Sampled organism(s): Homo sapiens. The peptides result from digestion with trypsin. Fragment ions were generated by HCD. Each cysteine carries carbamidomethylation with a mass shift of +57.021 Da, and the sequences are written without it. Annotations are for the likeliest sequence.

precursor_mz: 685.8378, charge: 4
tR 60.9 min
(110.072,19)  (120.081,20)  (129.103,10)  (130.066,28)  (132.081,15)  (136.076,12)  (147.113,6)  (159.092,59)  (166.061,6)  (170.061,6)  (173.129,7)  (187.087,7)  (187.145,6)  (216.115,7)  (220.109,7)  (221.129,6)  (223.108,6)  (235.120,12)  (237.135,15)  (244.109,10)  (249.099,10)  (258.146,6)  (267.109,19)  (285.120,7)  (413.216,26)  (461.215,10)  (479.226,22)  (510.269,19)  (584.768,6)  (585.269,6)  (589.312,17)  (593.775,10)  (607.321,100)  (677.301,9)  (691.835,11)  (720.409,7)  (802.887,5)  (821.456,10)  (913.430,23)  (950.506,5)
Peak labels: y(1) (147.11), y(3) (413.22), y(4) (510.27), y(5) (607.32), y(6) (720.41), y(7) (821.46), y(8) (950.51), b(2) (237.14), b(8) (913.43), b(10)^2+ (593.78), b(14)^2+ (802.89), y(1)-H2O (129.10), y(2)-H2O (258.15), y(5)-H2O (589.31), b(10)-H2O^2+ (584.77), b(12)-H2O^2+ (691.84), internal GW-CO (216.12), internal PH (235.12), internal GW (244.11), internal HE-H2O (249.10), internal HE (267.11), internal PPHE (461.22), H immonium (110.07), F immonium (120.08), W immonium (159.09), b(10)-H2O^2+ M+1 (585.27)
Call: VHSRGNFDWSLTFGWETLPPHEK (99%)
Chemical formula: C127H178N34O35
Theoretical neutral mass: 2739.3194 Da
Matched intensity: 76%
Species: Homo sapiens
Precursor neutral mass: 2739.322 Da